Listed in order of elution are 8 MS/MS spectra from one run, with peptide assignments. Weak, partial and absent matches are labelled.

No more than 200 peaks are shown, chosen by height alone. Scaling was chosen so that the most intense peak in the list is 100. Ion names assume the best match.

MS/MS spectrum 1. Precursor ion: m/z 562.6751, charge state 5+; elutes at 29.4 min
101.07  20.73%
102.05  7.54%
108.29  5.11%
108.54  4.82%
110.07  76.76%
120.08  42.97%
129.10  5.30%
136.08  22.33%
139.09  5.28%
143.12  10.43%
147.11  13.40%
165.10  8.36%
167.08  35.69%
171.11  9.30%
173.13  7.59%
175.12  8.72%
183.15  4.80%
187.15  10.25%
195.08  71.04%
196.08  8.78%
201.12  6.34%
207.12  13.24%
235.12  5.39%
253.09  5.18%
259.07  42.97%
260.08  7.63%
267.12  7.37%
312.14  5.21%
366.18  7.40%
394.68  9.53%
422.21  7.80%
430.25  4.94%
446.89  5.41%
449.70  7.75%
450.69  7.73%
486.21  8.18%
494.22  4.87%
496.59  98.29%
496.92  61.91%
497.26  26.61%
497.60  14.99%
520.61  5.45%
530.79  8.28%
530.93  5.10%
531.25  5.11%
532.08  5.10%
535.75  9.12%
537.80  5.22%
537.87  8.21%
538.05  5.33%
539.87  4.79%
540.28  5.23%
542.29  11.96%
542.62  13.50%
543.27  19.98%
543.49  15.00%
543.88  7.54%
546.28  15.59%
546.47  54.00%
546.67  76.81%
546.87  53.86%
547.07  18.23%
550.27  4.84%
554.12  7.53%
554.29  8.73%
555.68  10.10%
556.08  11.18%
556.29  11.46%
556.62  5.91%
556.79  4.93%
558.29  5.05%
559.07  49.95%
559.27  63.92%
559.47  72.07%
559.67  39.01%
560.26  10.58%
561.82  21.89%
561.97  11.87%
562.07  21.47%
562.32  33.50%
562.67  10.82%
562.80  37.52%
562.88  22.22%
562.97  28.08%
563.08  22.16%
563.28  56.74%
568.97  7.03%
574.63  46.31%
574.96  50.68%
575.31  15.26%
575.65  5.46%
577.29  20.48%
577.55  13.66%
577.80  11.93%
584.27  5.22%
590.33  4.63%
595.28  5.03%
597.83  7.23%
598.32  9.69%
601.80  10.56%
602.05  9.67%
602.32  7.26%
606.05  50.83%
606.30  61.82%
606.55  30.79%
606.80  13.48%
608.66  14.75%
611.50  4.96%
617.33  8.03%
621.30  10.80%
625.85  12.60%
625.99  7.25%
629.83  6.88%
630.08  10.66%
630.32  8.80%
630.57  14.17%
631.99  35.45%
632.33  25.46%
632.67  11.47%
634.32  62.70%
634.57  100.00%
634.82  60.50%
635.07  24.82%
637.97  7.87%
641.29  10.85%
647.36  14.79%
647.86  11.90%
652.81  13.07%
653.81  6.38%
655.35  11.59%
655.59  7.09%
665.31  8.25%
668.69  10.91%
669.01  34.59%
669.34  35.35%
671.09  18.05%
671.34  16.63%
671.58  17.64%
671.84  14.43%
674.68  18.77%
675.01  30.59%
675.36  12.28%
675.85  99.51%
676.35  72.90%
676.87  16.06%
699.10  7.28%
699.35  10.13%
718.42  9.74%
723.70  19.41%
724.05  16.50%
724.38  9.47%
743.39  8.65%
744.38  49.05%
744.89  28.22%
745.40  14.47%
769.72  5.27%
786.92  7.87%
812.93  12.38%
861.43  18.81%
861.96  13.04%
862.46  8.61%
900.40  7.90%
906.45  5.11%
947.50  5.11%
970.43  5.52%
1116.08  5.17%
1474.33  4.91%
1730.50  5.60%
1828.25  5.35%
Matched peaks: 175.12 (y1+) | 675.85 (y11++) | 744.38 (y12++) | 496.59 (y12+++) | 542.29 (y13+++) | 861.43 (y14++) | 574.63 (y14+++) | 631.99 (y16+++) | 674.68 (y17+++) | 723.70 (y18+++) | 394.68 (b6++) | 494.22 (b8++) | 259.07 (b2-NH3+) | 312.14 (b5-H2O++) | 449.70 (b7-H2O++) | 535.75 (b9-H2O++) | 584.27 (b10-H2O++) | 101.07 (a1+) | 559.07 (p-H2O^5) | 559.27 (p-NH3^5) | 366.18 (int(LDH)) | 102.05 (imm. E) | 110.07 (imm. H) | 120.08 (imm. F) | 136.08 (imm. Y) | 260.08 (b2-NH3+ isotope) | 496.92 (y12+++ isotope) | 497.26 (y12+++ 2nd isotope) | 542.62 (y13+++ isotope) | 559.47 (p-NH3^5 isotope) | 559.67 (p-NH3^5 2nd isotope) | 574.96 (y14+++ isotope) | 632.33 (y16+++ isotope) | 675.01 (y17+++ isotope) | 676.35 (y11++ isotope) | 744.89 (y12++ isotope)
Likeliest peptide: QM(+15.99)LDHFQATPHHGVYSREEELLR (90%)
PTMs: oxidation on M2 | Calculated mass: 2808.3402 Da | Explained intensity: 37% | Source protein: Dipeptidyl peptidase 9 (DPP9, Q86TI2) | Species: Homo sapiens | Neutral mass: 2808.339 Da

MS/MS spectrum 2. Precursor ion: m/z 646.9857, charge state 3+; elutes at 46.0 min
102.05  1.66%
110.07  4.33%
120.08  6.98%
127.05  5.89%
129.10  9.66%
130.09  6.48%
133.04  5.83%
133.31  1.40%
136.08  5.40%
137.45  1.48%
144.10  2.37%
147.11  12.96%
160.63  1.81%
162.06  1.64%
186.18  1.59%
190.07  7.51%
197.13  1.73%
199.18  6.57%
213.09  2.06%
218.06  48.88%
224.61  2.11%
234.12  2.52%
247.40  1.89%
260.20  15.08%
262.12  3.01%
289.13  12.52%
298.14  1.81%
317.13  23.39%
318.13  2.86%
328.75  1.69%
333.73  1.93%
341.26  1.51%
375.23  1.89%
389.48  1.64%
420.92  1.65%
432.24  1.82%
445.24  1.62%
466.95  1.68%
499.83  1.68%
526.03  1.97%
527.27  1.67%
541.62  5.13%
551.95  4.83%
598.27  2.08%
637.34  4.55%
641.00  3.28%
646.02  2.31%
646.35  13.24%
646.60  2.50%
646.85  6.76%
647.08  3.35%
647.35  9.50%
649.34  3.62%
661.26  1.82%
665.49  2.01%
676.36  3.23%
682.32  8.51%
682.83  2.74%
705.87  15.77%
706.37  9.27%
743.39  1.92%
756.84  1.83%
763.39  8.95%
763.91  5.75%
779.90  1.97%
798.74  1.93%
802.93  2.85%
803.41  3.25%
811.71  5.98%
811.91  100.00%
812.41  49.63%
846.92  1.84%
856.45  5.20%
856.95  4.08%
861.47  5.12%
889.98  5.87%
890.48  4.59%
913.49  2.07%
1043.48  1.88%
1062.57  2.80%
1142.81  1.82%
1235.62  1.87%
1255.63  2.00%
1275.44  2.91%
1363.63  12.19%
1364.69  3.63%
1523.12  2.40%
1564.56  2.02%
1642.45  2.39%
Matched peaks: 147.11 (y1+) | 260.20 (y2+) | 432.24 (y4+) | 705.87 (y12++) | 763.39 (y13++) | 811.91 (y14++) | 218.06 (b2+) | 317.13 (b3+) | 129.10 (y1-H2O+) | 130.09 (y1-NH3+) | 133.04 (a1+) | 190.07 (a2+) | 289.13 (a3+) | 197.13 (int(VP)) | 213.09 (int(PD)) | 102.05 (imm. E) | 120.08 (imm. F) | 318.13 (b3+ isotope) | 706.37 (y12++ isotope) | 812.41 (y14++ isotope)
Likeliest peptide: C(+57.02)GVPDLGRFQTFEGDLK (99%)
PTMs: carbamidomethylation on C1 | Calculated mass: 1937.9305 Da | Explained intensity: 60% | Source protein: Matrix metalloproteinase-9 (MMP9, P14780) | Species: Homo sapiens | Neutral mass: 1937.935 Da

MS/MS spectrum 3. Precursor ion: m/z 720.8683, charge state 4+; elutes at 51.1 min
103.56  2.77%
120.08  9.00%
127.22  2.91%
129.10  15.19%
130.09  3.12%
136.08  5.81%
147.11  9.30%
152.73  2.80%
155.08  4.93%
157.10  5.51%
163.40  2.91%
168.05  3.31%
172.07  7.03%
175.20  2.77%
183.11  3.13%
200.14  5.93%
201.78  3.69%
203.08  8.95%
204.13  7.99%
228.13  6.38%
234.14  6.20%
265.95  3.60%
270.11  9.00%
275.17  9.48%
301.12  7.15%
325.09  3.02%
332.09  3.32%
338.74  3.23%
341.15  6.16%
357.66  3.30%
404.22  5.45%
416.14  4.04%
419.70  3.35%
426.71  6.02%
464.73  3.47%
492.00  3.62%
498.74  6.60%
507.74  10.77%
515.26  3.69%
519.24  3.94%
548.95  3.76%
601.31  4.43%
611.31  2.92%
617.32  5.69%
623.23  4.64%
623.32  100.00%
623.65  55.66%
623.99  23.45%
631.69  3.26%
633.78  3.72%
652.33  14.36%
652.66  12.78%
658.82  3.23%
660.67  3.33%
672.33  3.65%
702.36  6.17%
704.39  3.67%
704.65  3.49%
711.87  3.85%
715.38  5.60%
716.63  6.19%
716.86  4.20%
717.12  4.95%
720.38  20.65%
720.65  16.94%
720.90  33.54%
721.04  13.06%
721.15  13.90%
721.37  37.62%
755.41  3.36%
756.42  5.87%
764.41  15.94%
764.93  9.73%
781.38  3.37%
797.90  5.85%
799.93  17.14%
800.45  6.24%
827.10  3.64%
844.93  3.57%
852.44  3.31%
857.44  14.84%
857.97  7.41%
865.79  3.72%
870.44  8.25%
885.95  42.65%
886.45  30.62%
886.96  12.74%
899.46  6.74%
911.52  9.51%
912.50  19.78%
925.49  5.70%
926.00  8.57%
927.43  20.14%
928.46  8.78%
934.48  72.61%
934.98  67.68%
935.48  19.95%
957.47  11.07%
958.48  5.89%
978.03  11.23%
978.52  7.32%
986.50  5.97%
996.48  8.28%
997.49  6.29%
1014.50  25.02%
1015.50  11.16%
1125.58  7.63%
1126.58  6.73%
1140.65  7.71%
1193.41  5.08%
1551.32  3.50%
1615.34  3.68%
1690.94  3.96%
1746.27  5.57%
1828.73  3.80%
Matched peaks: 147.11 (y1+) | 204.13 (y2+) | 275.17 (y3+) | 404.22 (y4+) | 519.24 (y5+) | 764.41 (y14++) | 799.93 (y15++) | 857.44 (y16++) | 885.95 (y17++) | 934.48 (y18++) | 623.32 (y18+++) | 652.33 (y19+++) | 129.10 (y1-H2O+) | 130.09 (y1-NH3+) | 755.41 (y14-H2O++) | 925.49 (y18-H2O++) | 419.70 (b7-NH3++) | 498.74 (b9-NH3++) | 155.08 (int(PG)) | 270.11 (int(PGD)) | 301.12 (int(GDAG)) | 341.15 (int(PGDA)) | 623.65 (y18+++ isotope) | 623.99 (y18+++ 2nd isotope) | 886.45 (y17++ isotope) | 886.96 (y17++ 2nd isotope) | 926.00 (y18-H2O++ isotope) | 934.98 (y18++ isotope) | 935.48 (y18++ 2nd isotope)
Likeliest peptide: (+43.01)-GWLRDPSASPGDAGEQAIRQILDEAGK (90%)
PTMs: carbamylation on the N-terminus | Calculated mass: 2879.4162 Da | Explained intensity: 49% | Source protein: Vinculin (VCL, P18206) | Species: Homo sapiens | Neutral mass: 2879.444 Da

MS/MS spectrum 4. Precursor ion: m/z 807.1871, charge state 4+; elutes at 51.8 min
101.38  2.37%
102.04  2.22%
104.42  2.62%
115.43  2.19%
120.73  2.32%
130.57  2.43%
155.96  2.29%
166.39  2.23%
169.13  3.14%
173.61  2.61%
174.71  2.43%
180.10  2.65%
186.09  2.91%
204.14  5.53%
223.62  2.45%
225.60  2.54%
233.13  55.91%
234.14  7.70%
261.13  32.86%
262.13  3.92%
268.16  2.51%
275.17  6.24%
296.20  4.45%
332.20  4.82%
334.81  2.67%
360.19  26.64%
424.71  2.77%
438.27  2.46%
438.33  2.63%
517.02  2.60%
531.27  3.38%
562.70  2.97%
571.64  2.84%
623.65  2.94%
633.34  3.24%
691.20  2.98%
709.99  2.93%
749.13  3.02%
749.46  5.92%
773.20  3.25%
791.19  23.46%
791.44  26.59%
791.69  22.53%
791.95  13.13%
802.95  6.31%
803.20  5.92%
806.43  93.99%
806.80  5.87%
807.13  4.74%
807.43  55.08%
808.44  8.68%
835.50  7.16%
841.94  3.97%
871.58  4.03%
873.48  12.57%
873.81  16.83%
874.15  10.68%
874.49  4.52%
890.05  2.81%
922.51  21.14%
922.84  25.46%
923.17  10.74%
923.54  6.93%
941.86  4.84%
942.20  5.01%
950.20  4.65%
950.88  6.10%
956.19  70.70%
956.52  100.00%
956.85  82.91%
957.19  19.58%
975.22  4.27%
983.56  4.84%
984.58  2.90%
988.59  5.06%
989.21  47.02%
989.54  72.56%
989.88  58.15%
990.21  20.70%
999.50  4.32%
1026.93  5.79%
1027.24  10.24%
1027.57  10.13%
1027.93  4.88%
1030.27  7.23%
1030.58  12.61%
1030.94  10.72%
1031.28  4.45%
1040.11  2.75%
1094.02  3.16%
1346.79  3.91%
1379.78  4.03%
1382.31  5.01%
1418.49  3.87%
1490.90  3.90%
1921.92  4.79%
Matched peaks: 204.14 (y2+) | 275.17 (y3+) | 873.48 (y25+++) | 922.51 (y26+++) | 956.19 (y27+++) | 989.21 (y28+++) | 261.13 (b2+) | 360.19 (b3+) | 941.86 (b26+++) | 874.49 (y18-H2O++) | 296.20 (b3-CH4SO+) | 233.13 (a2+) | 332.20 (a3+) | 791.19 (p-CH4SO++++) | 186.09 (int(GQ)) | 234.14 (a2+ isotope) | 262.13 (b2+ isotope) | 791.44 (p-CH4SO++++ isotope) | 791.69 (p-CH4SO++++ 2nd isotope) | 873.81 (y25+++ isotope) | 874.15 (y25+++ 2nd isotope) | 922.84 (y26+++ isotope) | 923.17 (y26+++ 2nd isotope) | 942.20 (b26+++ isotope) | 956.52 (y27+++ isotope) | 956.85 (y27+++ 2nd isotope) | 957.19 (y27+++ 3rd isotope) | 989.54 (y28+++ isotope) | 989.88 (y28+++ 2nd isotope) | 990.21 (y28+++ 3rd isotope)
Likeliest peptide: M(+15.99)LVTFDEELRPLPVSVRVGQAVDVVGQAGK (60%)
Neutral mass: 3224.719 Da

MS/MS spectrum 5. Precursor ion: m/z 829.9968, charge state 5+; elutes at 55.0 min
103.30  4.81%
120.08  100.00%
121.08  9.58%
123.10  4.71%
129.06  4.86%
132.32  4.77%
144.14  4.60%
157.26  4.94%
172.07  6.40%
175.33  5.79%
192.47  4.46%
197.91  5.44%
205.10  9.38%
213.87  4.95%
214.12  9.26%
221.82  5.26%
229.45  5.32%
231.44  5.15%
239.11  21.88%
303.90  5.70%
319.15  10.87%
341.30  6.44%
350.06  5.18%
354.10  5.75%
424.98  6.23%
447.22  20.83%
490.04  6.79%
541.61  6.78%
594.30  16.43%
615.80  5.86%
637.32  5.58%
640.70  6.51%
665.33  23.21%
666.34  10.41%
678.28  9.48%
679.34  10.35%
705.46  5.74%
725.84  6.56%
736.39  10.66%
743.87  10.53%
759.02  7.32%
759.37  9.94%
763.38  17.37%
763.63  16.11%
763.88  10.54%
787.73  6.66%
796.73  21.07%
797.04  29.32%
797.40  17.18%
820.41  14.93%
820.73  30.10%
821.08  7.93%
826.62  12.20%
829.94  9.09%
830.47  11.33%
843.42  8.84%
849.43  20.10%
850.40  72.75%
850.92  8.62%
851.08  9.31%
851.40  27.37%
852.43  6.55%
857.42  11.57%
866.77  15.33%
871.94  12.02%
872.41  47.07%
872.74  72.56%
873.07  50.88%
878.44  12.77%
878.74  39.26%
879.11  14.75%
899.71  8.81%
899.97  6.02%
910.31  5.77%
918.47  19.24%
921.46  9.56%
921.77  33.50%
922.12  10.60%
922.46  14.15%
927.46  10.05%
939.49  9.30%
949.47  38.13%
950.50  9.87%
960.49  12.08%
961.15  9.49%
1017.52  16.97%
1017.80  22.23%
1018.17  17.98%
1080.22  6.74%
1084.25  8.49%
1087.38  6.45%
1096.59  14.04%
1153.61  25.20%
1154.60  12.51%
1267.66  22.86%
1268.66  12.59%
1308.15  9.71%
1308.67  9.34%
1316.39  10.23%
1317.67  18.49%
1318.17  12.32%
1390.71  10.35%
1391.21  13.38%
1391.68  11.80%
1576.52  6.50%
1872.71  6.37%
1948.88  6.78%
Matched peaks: 447.22 (y4+) | 594.30 (y5+) | 665.33 (y6+) | 850.40 (y8+) | 949.47 (y9+) | 239.11 (b2+) | 759.02 (b21+++) | 927.46 (y18-H2O++) | 120.08 (imm. F) | 121.08 (imm. F isotope) | 851.40 (y8+ isotope)
Likeliest peptide: THLENNRFGGSGSQVDSARM(+15.99)NLASSFVNGFVNAAFGQDK (60%)
Neutral mass: 4144.948 Da

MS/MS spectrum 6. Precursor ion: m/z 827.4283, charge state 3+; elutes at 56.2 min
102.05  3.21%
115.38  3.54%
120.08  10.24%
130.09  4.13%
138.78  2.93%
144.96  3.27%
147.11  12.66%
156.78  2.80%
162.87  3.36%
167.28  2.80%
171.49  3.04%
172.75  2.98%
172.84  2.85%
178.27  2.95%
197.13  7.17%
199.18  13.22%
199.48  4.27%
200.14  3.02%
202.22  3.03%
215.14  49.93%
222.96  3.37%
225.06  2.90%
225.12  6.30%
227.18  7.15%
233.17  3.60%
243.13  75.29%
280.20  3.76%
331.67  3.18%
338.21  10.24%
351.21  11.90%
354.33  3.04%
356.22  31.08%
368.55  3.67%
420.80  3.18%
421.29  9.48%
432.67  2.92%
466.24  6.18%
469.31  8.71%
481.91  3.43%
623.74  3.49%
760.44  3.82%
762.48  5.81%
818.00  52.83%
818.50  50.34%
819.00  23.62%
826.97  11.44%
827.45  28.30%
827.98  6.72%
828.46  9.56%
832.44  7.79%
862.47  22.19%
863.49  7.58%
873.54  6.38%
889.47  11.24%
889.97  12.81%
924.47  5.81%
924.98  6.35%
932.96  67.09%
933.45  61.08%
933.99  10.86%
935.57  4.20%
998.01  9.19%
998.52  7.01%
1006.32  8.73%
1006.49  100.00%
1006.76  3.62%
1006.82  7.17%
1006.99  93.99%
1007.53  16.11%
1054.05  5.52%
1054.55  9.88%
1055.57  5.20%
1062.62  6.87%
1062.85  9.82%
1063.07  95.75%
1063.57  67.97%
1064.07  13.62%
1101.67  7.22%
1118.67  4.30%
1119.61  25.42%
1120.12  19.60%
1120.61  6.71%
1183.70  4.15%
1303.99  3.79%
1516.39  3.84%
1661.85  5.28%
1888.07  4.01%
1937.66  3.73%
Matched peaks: 147.11 (y1+) | 351.21 (y3+) | 466.24 (y4+) | 862.47 (y8+) | 932.96 (y17++) | 1006.49 (y18++) | 243.13 (b2+) | 356.22 (b3+) | 469.31 (b4+) | 130.09 (y1-NH3+) | 225.12 (b2-H2O+) | 338.21 (b3-H2O+) | 102.05 (a1+) | 215.14 (a2+) | 199.18 (int(LI-CO)) | 227.18 (int(LI)) | 120.08 (imm. F) | 933.45 (y17++ isotope) | 1006.99 (y18++ isotope)
Likeliest peptide: ELILFSNSDNERSIPSLVDGFK (90%)
PTMs: none | Calculated mass: 2479.2595 Da | Explained intensity: 45% | Source protein: DNA topoisomerase 2-beta (TOP2B, Q02880) | Species: Homo sapiens | Neutral mass: 2479.263 Da

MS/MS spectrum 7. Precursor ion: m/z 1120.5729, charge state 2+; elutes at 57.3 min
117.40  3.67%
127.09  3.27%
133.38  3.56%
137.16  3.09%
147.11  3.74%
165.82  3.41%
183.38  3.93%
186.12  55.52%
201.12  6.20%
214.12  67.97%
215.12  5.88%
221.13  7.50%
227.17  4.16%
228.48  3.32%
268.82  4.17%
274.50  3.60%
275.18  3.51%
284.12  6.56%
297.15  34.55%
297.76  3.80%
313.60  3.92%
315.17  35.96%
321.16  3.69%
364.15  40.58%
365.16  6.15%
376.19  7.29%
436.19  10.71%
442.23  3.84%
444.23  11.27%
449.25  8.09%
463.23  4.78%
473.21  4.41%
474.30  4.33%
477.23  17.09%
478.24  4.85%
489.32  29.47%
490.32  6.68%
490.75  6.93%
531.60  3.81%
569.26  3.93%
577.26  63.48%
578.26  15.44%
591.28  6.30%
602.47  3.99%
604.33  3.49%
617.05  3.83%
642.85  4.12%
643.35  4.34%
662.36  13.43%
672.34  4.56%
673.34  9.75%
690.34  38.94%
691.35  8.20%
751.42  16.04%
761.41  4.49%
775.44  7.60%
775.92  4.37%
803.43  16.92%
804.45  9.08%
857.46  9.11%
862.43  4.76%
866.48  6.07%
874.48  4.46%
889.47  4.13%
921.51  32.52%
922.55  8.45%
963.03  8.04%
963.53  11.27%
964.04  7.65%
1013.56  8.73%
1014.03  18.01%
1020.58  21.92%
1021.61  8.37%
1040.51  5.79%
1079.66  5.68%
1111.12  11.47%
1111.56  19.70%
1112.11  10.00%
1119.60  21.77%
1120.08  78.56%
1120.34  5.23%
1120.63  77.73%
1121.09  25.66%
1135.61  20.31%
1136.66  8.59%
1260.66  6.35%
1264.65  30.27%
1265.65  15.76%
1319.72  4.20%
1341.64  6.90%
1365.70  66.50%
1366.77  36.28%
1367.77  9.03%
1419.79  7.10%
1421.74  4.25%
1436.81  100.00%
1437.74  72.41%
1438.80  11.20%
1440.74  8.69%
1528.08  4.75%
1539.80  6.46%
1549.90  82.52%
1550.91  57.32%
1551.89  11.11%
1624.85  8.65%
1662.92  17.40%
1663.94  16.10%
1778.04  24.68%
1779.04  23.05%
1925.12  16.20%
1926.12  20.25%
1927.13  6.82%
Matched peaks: 147.11 (y1+) | 489.32 (y4+) | 604.33 (y5+) | 751.42 (y6+) | 921.51 (y8+) | 1020.58 (y9+) | 1135.61 (y10+) | 1264.65 (y11+) | 1365.70 (y12+) | 1662.92 (y15+) | 889.47 (y16++) | 214.12 (b2+) | 315.17 (b3+) | 577.26 (b5+) | 690.34 (b6+) | 803.43 (b7+) | 297.15 (b3-H2O+) | 444.23 (b4-H2O+) | 672.34 (b6-H2O+) | 186.12 (a2+) | 1111.56 (p-NH3++) | 1120.08 (p++) | 201.12 (int(VT)) | 227.17 (int(II)) | 364.15 (int(TFD)) | 376.19 (int(FDI)) | 477.23 (int(TFDI)) | 215.12 (b2+ isotope) | 490.32 (y4+ isotope) | 578.26 (b5+ isotope) | 673.34 (b6-H2O+ isotope) | 691.35 (b6+ isotope) | 1265.65 (y11+ isotope)
Likeliest peptide: NVTFDIIATEDVGIFDVRSK picked at isotope +1 (90%)
PTMs: none | Calculated mass: 2238.1532 Da | Explained intensity: 45% | Source protein: Ras GTPase-activating-like protein IQGAP2 (IQGAP2, Q13576) | Species: Homo sapiens | Neutral mass: 2239.131 Da (M+1 peak)

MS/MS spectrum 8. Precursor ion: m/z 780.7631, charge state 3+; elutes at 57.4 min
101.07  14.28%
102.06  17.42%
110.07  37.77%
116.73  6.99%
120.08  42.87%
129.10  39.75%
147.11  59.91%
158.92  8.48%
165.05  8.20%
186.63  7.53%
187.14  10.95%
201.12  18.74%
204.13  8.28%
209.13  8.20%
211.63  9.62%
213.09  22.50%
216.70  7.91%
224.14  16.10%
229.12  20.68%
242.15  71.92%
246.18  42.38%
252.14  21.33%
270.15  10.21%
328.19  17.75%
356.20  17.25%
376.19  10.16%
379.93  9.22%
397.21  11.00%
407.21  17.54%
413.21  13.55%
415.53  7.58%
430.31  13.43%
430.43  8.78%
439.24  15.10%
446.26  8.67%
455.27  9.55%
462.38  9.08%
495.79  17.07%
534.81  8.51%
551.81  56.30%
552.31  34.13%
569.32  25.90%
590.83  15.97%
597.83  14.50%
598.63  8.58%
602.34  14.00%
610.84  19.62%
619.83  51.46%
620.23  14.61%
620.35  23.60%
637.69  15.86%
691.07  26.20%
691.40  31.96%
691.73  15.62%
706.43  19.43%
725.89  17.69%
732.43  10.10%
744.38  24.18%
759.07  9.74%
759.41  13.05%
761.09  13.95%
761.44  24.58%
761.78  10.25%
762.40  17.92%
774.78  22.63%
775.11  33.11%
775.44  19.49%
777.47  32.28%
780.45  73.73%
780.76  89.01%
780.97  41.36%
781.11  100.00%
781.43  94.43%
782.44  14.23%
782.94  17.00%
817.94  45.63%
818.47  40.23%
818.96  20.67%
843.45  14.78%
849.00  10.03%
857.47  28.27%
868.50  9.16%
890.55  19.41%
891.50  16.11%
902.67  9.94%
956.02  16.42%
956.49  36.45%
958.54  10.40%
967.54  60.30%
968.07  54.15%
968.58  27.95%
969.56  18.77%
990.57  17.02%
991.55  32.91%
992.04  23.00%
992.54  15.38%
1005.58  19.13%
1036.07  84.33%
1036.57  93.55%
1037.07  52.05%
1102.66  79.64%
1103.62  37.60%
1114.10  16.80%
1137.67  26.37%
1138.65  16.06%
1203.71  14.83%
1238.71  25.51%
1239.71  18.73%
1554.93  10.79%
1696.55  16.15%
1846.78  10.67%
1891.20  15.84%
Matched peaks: 147.11 (y1+) | 246.18 (y2+) | 430.31 (y4+) | 706.43 (y6+) | 777.47 (y7+) | 890.55 (y8+) | 1005.58 (y9+) | 551.81 (y10++) | 602.34 (y11++) | 732.43 (y13++) | 967.54 (y18++) | 1036.07 (y19++) | 270.15 (b2+) | 407.21 (b3+) | 439.24 (b8++) | 990.57 (b9+) | 495.79 (b9++) | 569.32 (b10++) | 619.83 (b11++) | 725.89 (b13++) | 817.94 (b15++) | 956.02 (b17++) | 129.10 (y1-H2O+) | 958.54 (y18-H2O++) | 252.14 (b2-H2O+) | 610.84 (b11-H2O++) | 242.15 (a2+) | 774.78 (p-H2O+++) | 397.21 (int(PDLA)) | 102.06 (imm. E) | 110.07 (imm. H) | 120.08 (imm. F) | 552.31 (y10++ isotope) | 775.11 (p-H2O+++ isotope) | 775.44 (p-H2O+++ 2nd isotope) | 1036.57 (y19++ isotope) | 1037.07 (y19++ 2nd isotope)
Likeliest peptide: (+42.01)-NIHGVRTGLFTPDLAFEAIVK (99%)
PTMs: acetylation on the N-terminus | Calculated mass: 2339.2638 Da | Explained intensity: 42% | Source protein: Dynamin-2 (DNM2, P50570) | Species: Homo sapiens | Neutral mass: 2339.267 Da

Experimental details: The sample was taken from Homo sapiens. The proteins were cleaved with trypsin. Fragment ions were generated by HCD.